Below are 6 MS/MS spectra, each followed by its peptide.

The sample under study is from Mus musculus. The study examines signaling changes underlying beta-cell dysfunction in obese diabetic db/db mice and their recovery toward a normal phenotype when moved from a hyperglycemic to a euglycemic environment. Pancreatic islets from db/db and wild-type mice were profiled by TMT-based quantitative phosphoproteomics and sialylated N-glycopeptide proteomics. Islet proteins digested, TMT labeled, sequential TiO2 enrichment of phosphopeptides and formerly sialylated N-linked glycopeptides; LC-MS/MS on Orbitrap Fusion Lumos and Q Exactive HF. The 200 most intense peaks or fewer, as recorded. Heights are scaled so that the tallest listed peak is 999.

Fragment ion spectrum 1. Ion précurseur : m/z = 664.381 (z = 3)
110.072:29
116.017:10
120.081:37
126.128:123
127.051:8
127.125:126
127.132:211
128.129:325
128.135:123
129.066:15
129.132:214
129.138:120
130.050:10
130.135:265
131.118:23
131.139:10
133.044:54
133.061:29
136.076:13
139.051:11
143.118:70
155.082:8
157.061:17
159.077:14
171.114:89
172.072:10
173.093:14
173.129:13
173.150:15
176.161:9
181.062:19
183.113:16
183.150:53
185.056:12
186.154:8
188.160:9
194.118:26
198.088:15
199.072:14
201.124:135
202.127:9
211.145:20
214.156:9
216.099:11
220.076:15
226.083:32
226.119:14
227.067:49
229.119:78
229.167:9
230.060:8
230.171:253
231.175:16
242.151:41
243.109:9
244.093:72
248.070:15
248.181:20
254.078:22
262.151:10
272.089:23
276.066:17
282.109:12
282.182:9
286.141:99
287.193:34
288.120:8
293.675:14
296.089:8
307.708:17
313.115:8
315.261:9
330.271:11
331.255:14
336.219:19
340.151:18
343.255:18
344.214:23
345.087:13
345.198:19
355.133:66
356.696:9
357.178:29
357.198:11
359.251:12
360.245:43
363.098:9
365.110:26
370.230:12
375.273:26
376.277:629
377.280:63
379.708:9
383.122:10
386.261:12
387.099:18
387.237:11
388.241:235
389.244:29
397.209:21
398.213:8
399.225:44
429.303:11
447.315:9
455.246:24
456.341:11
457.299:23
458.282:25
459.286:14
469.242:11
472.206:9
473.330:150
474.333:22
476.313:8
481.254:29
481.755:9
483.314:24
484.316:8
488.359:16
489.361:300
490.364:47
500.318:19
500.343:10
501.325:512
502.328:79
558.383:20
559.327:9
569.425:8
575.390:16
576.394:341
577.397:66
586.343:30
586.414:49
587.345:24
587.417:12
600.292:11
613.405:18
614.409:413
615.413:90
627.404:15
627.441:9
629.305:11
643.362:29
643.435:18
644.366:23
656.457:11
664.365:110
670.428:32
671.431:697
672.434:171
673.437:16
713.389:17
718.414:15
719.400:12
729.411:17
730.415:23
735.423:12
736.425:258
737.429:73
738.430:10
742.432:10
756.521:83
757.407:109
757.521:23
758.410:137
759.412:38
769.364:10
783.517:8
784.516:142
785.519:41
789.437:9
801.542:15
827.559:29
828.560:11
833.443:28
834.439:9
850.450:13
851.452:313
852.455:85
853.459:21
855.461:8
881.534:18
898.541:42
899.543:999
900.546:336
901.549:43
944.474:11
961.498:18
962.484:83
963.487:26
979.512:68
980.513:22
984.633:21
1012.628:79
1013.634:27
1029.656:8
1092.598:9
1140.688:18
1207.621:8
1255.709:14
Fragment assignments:
ion	m/z
y1	376.277
y2	489.361
y3	576.394
y4	736.425
y5	851.452
y6	979.512
y7	1092.598
y8	1207.621
b1	287.193
b2	388.241
b3	501.325
b4	614.409
b5	671.431
b6	784.516
b7	899.543
b8	1012.628
b9	1140.688
b10	1255.709
y1-NH3	359.251
y3-H2O	558.383
y4-H2O	718.414
y4-NH3	719.400
y5-H2O	833.443
y6-H2O	961.498
y6-NH3	962.484
y6-H2O 2+	481.254
b2-H2O	370.230
b3-H2O	483.314
b7-H2O	881.534
a2	360.245
a3	473.330
a4	586.414
a5	643.435
a6	756.521
a8	984.633
internal LG-CO	143.118
internal LG	171.114
internal SL-CO	173.129
internal SL-H2O	183.113
internal SL	201.124
internal LQ-CO	214.156
internal QN(+0.98)-CO	216.099
internal C(+57.02)S-CO	220.076
internal LD	229.119
internal C(+57.02)S-H2O	230.060
internal LQ	242.151
internal QN(+0.98)	244.093
internal C(+57.02)S	248.070
internal N(+0.98)C(+57.02)	276.066
internal GLD	286.141
internal N(+0.98)C(+57.02)S-H2O	345.087
internal DLQ	357.178
internal N(+0.98)C(+57.02)S	363.098
internal LGLD	399.225
internal DLQN(+0.98)	472.206
imm(C(cam))	133.044
whole tag	230.171
reporter ion	126.128
reporter ion	127.125
reporter ion	127.132
reporter ion	128.129
reporter ion	128.135
reporter ion	129.132
reporter ion	129.138
reporter ion	130.135
reporter ion	131.139
internal SL iso1	202.127
whole tag iso1	231.175
y1 iso1	377.280
b2 iso1	389.244
a3 iso1	474.333
y6-H2O 2+ iso1	481.755
b3-H2O iso1	484.316
y2 iso1	490.364
b3 iso1	502.328
y3 iso1	577.397
a4 iso1	587.417
b4 iso1	615.413
b5 iso1	672.434
b5 iso2	673.437
y4 iso1	737.429
y4 iso2	738.430
a6 iso1	757.521
b6 iso1	785.519
y5-H2O iso1	834.439
y5 iso1	852.455
y5 iso2	853.459
b7 iso1	900.546
b7 iso2	901.549
y6-NH3 iso1	963.487
y6 iso1	980.513
b8 iso1	1013.634
Putative IDs:
- (+229.16)-GTILGLDLQN(+0.98)C(+57.02)SLK(+229.16) (confidence 98%)
Molecular formula: C81[13C]8H153N19[15N]2O27S; From protein: All-trans retinoic acid-induced differentiation factor (Atraid, Q6PGD0); Protein positions: 64-77; Neutral mass: 1990.121 Da

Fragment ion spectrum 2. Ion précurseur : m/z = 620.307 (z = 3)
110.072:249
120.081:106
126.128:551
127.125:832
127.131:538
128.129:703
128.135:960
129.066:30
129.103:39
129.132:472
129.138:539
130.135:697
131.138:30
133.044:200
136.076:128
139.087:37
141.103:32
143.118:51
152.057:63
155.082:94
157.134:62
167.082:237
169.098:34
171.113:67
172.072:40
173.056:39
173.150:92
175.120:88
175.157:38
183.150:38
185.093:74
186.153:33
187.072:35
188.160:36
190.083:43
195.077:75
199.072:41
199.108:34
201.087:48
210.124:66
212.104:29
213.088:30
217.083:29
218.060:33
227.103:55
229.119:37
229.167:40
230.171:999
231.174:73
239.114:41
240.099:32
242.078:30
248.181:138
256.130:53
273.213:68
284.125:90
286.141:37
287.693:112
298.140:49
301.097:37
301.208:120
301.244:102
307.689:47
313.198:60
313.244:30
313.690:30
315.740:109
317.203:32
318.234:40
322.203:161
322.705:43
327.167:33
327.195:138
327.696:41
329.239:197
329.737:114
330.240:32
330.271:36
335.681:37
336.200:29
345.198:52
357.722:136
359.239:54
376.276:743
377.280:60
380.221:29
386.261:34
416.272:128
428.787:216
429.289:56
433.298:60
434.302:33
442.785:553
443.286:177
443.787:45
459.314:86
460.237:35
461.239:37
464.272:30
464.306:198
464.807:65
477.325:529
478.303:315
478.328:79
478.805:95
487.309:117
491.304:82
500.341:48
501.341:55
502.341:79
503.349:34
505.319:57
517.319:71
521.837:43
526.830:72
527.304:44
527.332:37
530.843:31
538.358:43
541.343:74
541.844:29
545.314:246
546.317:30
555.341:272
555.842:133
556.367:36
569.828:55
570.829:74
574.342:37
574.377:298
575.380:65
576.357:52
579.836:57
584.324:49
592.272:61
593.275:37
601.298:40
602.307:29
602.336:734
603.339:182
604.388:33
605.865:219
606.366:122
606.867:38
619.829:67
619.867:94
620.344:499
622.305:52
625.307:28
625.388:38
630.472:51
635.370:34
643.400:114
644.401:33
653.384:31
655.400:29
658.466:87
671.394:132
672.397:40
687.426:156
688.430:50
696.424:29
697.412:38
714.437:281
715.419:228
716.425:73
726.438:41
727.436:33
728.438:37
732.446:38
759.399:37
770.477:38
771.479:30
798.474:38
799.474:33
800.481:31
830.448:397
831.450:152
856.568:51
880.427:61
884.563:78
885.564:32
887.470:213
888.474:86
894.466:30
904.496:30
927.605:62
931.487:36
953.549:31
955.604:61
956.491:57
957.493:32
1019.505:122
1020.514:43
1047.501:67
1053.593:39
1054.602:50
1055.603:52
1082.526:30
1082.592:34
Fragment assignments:
ion	m/z
y1	376.276
y2	477.325
y3	574.377
y3 2+	287.693
b1	329.239
b2	416.272
b3	545.314
b4	602.336
b5	715.419
b6	830.448
b7	887.470
b8	1047.501
y2-H2O	459.314
y3-H2O	556.367
y4-H3PO4	643.400
y4-H3PO4 2+	322.203
y5-H3PO4	714.437
y5-H3PO4 2+	357.722
y7-H3PO4	931.487
b3-H2O	527.304
b4-H2O	584.324
b5-H2O	697.412
a1	301.244
a3	517.319
a4	574.342
a5	687.426
a8	1019.505
internal GLD	286.141
imm(C(cam))	133.044
whole tag	230.171
reporter ion	126.128
reporter ion	127.125
reporter ion	127.131
reporter ion	128.129
reporter ion	128.135
reporter ion	129.132
reporter ion	129.138
reporter ion	130.135
reporter ion	131.138
whole tag iso1	231.174
y4-H3PO4 2+ iso1	322.705
b1 iso1	330.240
y1 iso1	377.280
y2 iso1	478.328
b3 iso1	546.317
y3 iso1	575.380
b4 iso1	603.339
y4-H3PO4 iso1	644.401
a5 iso1	688.430
b5 iso1	716.425
b6 iso1	831.450
b7 iso1	888.474
a8 iso1	1020.514
Putative IDs:
- (+229.16)-VSEGLDGC(+57.02)AS(+79.97)PTK(+229.16) (confidence 99%)
Molecular formula: C69[13C]8H130N17[15N]2O29PS; From protein: Zinc finger protein 516 (Znf516, Q7TSH3); Protein positions: 107-119; Neutral mass: 1857.899 Da

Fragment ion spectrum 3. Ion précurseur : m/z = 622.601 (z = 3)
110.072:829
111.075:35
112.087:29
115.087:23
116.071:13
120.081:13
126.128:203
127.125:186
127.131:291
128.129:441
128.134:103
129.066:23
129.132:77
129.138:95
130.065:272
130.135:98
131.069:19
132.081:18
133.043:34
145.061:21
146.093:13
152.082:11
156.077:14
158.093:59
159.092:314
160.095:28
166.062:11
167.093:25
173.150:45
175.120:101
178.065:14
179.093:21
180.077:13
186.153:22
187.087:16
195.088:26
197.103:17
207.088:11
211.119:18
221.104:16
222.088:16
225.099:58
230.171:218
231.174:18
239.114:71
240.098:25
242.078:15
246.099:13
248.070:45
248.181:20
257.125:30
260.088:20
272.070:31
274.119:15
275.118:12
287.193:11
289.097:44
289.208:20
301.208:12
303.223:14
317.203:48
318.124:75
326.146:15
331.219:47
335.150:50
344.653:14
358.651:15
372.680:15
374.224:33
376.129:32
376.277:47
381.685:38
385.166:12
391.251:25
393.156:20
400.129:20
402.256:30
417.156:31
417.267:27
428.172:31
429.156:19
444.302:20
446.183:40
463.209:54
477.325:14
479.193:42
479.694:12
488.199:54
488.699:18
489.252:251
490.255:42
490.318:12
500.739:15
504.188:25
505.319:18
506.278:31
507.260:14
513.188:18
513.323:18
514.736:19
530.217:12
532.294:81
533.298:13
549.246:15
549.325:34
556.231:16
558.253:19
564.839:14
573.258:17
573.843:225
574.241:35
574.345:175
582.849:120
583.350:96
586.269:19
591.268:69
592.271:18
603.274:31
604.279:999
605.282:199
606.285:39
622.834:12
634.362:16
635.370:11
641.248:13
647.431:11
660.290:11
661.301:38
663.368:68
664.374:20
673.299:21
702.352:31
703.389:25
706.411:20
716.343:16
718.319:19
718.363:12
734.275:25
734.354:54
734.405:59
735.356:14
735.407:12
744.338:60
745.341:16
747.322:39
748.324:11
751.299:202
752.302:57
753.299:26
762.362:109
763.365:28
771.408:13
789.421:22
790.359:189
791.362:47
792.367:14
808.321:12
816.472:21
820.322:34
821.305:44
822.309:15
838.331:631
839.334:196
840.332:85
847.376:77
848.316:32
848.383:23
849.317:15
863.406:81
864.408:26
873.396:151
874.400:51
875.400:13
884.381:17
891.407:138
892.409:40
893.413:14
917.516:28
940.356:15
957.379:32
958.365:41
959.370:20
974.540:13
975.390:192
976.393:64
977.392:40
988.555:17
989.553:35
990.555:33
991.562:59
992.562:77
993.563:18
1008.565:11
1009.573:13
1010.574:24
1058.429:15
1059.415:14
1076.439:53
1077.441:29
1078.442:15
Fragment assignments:
ion	m/z
y1	175.120
y2	335.150
y3	463.209
y4	591.268
y5	751.299
y6	838.331
y7	975.390
y7 2+	488.199
y8	1076.439
b1	317.203
b2	374.224
b3	489.252
b4	604.279
b5	790.359
b6	891.407
b7 2+	514.736
b8 2+	558.253
y1-NH3	158.093
y2-NH3	318.124
y3-NH3	446.183
y4-H2O	573.258
y4-NH3	574.241
y5-NH3	734.275
y6-H2O	820.322
y6-NH3	821.305
y7-H2O	957.379
y7-NH3	958.365
y7-H2O 2+	479.193
y8-H2O	1058.429
y8-NH3	1059.415
b4-H2O	586.269
b6-H2O	873.396
b8-H2O 2+	549.246
a1	289.208
a5	762.362
a6	863.406
internal HS-CO	197.103
internal HS-H2O	207.088
internal TH-CO	211.119
internal TH-H2O	221.104
internal HS	225.099
internal TH	239.114
internal SC(+57.02)	248.070
internal QQ	257.125
internal C(+57.02)Q	289.097
internal THS	326.146
internal SC(+57.02)Q	376.129
internal C(+57.02)QQ	417.156
internal SC(+57.02)QQ	504.188
internal HSC(+57.02)Q	513.188
imm(H)	110.072
imm(R-NH3)	112.087
imm(C(cam))	133.043
imm(W)	159.092
whole tag	230.171
reporter ion	126.128
reporter ion	127.125
reporter ion	127.131
reporter ion	128.129
reporter ion	128.134
reporter ion	129.132
reporter ion	129.138
reporter ion	130.135
imm(H) iso1	111.075
imm(W) iso1	160.095
whole tag iso1	231.174
y7-H2O 2+ iso1	479.694
y7 2+ iso1	488.699
b3 iso1	490.255
y4 iso1	592.271
b4 iso1	605.282
b4 iso2	606.285
y5 iso1	752.302
y5 iso2	753.299
a5 iso1	763.365
b5 iso1	791.362
b5 iso2	792.367
y6-NH3 iso1	822.309
y6 iso1	839.334
y6 iso2	840.332
a6 iso1	864.408
b6-H2O iso1	874.400
b6-H2O iso2	875.400
b6 iso1	892.409
b6 iso2	893.413
y7-NH3 iso1	959.370
y7 iso1	976.393
y7 iso2	977.392
y8 iso1	1077.441
y8 iso2	1078.442
Putative IDs:
- (+229.16)-SGDN(+0.98)WTHSC(+57.02)QQC(+57.02)R (confidence 99%)
Molecular formula: C71[13C]4H113N24[15N]O27S2; From protein: Protein kinase C-binding protein NELL1 (Nell1, Q2VWQ2); Protein positions: 705-717; Neutral mass: 1864.781 Da

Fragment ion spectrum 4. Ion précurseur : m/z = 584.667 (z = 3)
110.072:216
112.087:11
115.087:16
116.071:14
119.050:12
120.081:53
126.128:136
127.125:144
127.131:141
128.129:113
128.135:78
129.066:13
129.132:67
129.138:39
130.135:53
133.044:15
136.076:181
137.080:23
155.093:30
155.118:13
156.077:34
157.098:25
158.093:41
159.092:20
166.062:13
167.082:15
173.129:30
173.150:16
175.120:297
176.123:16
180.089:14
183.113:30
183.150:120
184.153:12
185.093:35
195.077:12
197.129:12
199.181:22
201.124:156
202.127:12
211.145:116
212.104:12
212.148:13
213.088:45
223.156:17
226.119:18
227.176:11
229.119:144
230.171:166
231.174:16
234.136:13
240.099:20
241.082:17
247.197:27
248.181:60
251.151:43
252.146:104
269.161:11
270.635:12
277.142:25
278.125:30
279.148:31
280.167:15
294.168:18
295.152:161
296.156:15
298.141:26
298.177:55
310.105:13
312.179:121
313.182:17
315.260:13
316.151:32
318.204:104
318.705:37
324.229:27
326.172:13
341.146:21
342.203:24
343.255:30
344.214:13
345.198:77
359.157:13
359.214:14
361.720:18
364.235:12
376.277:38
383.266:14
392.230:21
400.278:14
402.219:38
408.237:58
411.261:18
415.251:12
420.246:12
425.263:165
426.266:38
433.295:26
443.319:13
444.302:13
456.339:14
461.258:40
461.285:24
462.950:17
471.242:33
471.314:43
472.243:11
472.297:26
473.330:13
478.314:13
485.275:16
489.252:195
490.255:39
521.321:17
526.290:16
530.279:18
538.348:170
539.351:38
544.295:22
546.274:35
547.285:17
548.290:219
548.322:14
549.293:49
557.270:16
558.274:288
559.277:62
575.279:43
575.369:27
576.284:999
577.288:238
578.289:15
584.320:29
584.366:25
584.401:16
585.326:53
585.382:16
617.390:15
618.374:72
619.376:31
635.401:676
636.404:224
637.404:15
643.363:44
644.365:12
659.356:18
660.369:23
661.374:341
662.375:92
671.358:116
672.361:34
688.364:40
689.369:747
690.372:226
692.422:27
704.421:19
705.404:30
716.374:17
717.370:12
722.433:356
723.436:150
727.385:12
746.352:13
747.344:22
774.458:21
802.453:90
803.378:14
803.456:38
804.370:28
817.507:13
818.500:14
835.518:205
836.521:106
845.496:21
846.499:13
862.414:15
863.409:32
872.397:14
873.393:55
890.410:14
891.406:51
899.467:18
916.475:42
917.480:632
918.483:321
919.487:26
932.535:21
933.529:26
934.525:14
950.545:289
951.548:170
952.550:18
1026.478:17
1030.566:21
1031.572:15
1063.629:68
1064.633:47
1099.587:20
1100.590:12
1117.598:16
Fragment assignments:
ion	m/z
y1	175.120
y2	312.179
y3	425.263
y4	538.348
y5	635.401
y5 2+	318.204
y6	722.433
y6 2+	361.720
y7	835.518
y8	950.545
y9	1063.629
b1	345.198
b2	402.219
b3	489.252
b4	576.284
b5	689.369
b6	802.453
b7	917.480
b8	1030.566
b9	1117.598
y1-NH3	158.093
y2-H2O	294.168
y2-NH3	295.152
y3-NH3	408.237
y4-NH3	521.321
y5-NH3	618.374
y6-NH3	705.404
y7-H2O	817.507
y8-H2O	932.535
b3-H2O	471.242
b4-H2O	558.274
b5-H2O	671.358
b7-H2O	899.467
b9-H2O	1099.587
a3	461.258
a4	548.290
a5	661.374
a6	774.458
internal SP-CO	157.098
internal SP-H2O	167.082
internal SI-CO	173.129
internal SI-H2O	183.113
internal PL-CO	183.150
internal SP	185.093
internal II-CO	199.181
internal SI	201.124
internal PL	211.145
internal IH-CO	223.156
internal II	227.176
internal ID	229.119
internal IH	251.151
internal LSP-H2O	280.167
internal DLS-H2O	298.141
internal LSP	298.177
internal DLS	316.151
internal PLI	324.229
internal IID	342.203
internal LIH	364.235
internal LSPL	411.261
internal PLIH	461.285
imm(H)	110.072
imm(R-NH3)	112.087
whole tag	230.171
reporter ion	126.128
reporter ion	127.125
reporter ion	127.131
reporter ion	128.129
reporter ion	128.135
reporter ion	129.132
reporter ion	129.138
reporter ion	130.135
y1 iso1	176.123
internal PL-CO iso1	184.153
internal SI iso1	202.127
internal PL iso1	212.148
whole tag iso1	231.174
y2-NH3 iso1	296.156
y2 iso1	313.182
y5 2+ iso1	318.705
y3 iso1	426.266
b3-H2O iso1	472.243
b3 iso1	490.255
y4 iso1	539.351
a4 iso1	549.293
b4-H2O iso1	559.277
b4 iso1	577.288
b4 iso2	578.289
y5-NH3 iso1	619.376
y5 iso1	636.404
y5 iso2	637.404
a5 iso1	662.375
b5-H2O iso1	672.361
b5 iso1	690.372
y6 iso1	723.436
b6 iso1	803.456
y7 iso1	836.521
b7 iso1	918.483
b7 iso2	919.487
y8 iso1	951.548
y8 iso2	952.550
b8 iso1	1031.572
y9 iso1	1064.633
b9-H2O iso1	1100.590
Putative IDs:
- (+229.16)-N(+0.98)GSSIIDLSPLIHR (confidence 99%)
Molecular formula: C74[13C]4H131N20[15N]O24; From protein: Cation-independent mannose-6-phosphate receptor (Igf2r, Q07113); Protein positions: 1649-1662; Neutral mass: 1750.979 Da

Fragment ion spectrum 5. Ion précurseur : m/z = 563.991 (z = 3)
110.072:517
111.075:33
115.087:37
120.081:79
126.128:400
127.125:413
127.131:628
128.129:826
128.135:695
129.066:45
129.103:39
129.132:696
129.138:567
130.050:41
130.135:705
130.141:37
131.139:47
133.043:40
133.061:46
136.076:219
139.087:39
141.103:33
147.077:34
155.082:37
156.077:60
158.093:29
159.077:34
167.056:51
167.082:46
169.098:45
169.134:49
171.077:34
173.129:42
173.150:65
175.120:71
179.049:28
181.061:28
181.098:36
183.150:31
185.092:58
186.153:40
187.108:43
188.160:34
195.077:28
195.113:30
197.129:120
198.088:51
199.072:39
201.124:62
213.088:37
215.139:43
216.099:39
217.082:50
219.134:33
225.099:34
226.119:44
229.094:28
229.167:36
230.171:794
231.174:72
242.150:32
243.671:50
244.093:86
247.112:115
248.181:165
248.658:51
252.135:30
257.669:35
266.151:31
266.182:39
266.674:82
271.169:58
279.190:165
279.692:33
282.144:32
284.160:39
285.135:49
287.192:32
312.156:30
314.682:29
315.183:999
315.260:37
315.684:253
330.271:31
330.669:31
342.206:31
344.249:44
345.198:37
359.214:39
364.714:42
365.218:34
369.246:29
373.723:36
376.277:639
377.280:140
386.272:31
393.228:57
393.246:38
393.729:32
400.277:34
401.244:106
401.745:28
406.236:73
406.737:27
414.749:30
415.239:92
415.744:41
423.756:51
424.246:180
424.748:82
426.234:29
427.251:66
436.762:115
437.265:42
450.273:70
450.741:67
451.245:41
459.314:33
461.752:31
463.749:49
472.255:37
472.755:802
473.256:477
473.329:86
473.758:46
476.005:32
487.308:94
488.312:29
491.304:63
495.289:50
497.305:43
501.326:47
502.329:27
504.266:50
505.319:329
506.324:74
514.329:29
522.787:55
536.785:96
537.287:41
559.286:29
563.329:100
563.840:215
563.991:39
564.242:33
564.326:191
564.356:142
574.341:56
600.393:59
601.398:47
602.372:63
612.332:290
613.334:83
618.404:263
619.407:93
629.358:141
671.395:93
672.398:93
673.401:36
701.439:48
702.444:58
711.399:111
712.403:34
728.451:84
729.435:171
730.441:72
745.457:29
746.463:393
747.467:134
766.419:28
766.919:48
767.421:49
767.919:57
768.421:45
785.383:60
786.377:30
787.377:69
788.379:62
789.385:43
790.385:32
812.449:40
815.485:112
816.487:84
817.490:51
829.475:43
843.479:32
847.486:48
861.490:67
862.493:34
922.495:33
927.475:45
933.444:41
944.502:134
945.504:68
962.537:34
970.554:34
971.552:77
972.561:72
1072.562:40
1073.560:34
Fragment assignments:
ion	m/z
y1	376.277
y2	505.319
y3	618.404
y4	746.463
y5	861.490
y6	962.537
b1	386.272
b2	514.329
b2 2+	257.669
b3	629.358
b3 2+	315.183
b4 2+	364.714
b5	829.475
b5 2+	415.239
b6	944.502
b6 2+	472.755
b7	1072.562
b7 2+	536.785
y2-H2O	487.308
y3-H2O	600.393
y4-H2O	728.451
y4-NH3	729.435
y5-H2O	843.479
b2-NH3	497.305
b3-NH3	612.332
b4-NH3	711.399
b5-NH3	812.449
b5-H2O 2+	406.236
b6-NH3	927.475
b6-H2O 2+	463.749
precursor 3+	563.991
internal VT-CO	173.129
internal TN(+0.98)-H2O	199.072
internal VT	201.124
internal QN(+0.98)-CO	216.099
internal TN(+0.98)	217.082
internal QL	242.150
internal QN(+0.98)	244.093
whole tag	230.171
reporter ion	126.128
reporter ion	127.125
reporter ion	127.131
reporter ion	128.129
reporter ion	128.135
reporter ion	129.132
reporter ion	129.138
reporter ion	130.135
reporter ion	130.141
reporter ion	131.139
whole tag iso1	231.174
b3 2+ iso1	315.684
b4 2+ iso1	365.218
y1 iso1	377.280
b5-H2O 2+ iso1	406.737
b5 2+ iso1	415.744
b6 2+ iso1	473.256
b6 2+ iso2	473.758
y2-H2O iso1	488.312
y2 iso1	506.324
b7 2+ iso1	537.287
y3-H2O iso1	601.398
b3-NH3 iso1	613.334
y3 iso1	619.407
b4-NH3 iso1	712.403
y4-NH3 iso1	730.441
y4 iso1	747.467
y5 iso1	862.493
b6 iso1	945.504
b7 iso1	1073.560
Putative IDs:
- (+229.16)-RQN(+0.98)VTN(+0.98)QLEK(+229.16) (confidence 90%)
- (+229.16)-RQ(+0.98)NVTN(+0.98)QLEK(+229.16) (confidence 10%)
The site of the modification is ambiguous.
Molecular formula: C66[13C]8H126N18[15N]2O24; From protein: Glycosyltransferase 8 domain-containing protein 1 (Glt8d1, Q6NSU3); Protein positions: 255-264; Neutral mass: 1688.951 Da

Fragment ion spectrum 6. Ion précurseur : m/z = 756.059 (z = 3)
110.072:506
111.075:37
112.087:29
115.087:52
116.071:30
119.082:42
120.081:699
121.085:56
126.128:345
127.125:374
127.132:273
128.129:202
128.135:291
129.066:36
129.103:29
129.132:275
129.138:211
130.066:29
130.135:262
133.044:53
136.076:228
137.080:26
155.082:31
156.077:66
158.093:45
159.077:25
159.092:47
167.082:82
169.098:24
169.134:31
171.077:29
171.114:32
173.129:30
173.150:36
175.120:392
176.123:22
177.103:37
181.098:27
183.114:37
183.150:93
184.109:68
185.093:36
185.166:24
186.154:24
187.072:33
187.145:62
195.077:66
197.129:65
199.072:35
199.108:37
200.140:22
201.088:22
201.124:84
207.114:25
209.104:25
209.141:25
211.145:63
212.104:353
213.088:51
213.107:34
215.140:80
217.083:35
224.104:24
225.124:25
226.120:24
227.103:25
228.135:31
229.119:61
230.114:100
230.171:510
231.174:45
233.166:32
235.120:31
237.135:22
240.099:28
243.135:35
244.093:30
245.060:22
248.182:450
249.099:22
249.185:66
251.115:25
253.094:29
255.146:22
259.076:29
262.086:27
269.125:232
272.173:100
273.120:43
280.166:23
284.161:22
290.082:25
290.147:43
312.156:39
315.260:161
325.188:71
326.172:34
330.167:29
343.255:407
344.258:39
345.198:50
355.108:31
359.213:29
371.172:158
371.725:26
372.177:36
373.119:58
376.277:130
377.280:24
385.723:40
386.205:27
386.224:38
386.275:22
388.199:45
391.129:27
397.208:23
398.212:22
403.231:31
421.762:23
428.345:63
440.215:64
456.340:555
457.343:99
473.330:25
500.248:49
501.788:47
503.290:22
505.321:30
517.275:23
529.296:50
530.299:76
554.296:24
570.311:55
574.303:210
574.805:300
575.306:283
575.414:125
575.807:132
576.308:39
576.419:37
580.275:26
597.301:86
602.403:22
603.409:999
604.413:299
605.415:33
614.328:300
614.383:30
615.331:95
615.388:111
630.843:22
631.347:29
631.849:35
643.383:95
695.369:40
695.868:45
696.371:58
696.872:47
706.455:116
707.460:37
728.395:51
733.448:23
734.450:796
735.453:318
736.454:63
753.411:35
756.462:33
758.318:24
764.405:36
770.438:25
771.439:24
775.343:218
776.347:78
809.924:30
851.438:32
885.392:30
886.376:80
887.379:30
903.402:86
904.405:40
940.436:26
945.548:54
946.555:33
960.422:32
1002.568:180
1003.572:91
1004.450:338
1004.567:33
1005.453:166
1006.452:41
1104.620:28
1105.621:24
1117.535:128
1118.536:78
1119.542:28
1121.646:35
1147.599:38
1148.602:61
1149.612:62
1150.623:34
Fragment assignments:
ion	m/z
y1	175.120
y2	290.147
y3	403.231
y4	517.275
y5	614.328
y7	903.402
y8	1004.450
y9	1117.535
b1	343.255
b2	456.340
b3	603.409
b4	734.450
b6	945.548
b7	1002.568
y1-NH3	158.093
y2-NH3	273.120
y3-NH3	386.205
y4-NH3	500.248
y5-NH3	597.301
y7-NH3	886.376
a1	315.260
a2	428.345
a3	575.414
a4	706.455
internal PN-CO	184.109
internal IT-CO	187.145
internal IT-H2O	197.129
internal NL-CO	200.140
internal LN(+0.98)-CO	201.124
internal PN	212.104
internal IT	215.140
internal NL	228.135
internal LN(+0.98)	229.119
internal Q(+0.98)C(+57.02)-CO	262.086
internal PNG	269.125
internal Q(+0.98)C(+57.02)	290.082
internal PNL	325.188
internal TQ(+0.98)C(+57.02)-H2O	373.119
internal TQ(+0.98)C(+57.02)	391.129
internal PNLN(+0.98)	440.215
imm(R-NH3)	112.087
imm(F)	120.081
imm(C(cam))	133.044
whole tag	230.171
reporter ion	126.128
reporter ion	127.125
reporter ion	127.132
reporter ion	128.129
reporter ion	128.135
reporter ion	129.132
reporter ion	129.138
reporter ion	130.135
imm(F) iso1	121.085
y1 iso1	176.123
internal PN iso1	213.107
whole tag iso1	231.174
b1 iso1	344.258
b2 iso1	457.343
a3 iso1	576.419
b3 iso1	604.413
b3 iso2	605.415
y5 iso1	615.331
a4 iso1	707.460
b4 iso1	735.453
b4 iso2	736.454
y7-NH3 iso1	887.379
y7 iso1	904.405
b6 iso1	946.555
b7 iso1	1003.572
b7 iso2	1004.567
y8 iso1	1005.453
y8 iso2	1006.452
y9 iso1	1118.536
y9 iso2	1119.542
Putative IDs:
- (+229.16)-IIFMPNGFITQ(+0.98)C(+57.02)PNLN(+0.98)R (confidence 85%)
- (+229.16)-IIFMPNGFITQC(+57.02)PN(+0.98)LN(+0.98)R (confidence 10%)
The site of the modification is ambiguous.
Molecular formula: C99[13C]4H161N24[15N]O28S2; From protein: Protein kinase C-binding protein NELL1 (Nell1, Q2VWQ2); Protein positions: 209-225; Neutral mass: 2265.155 Da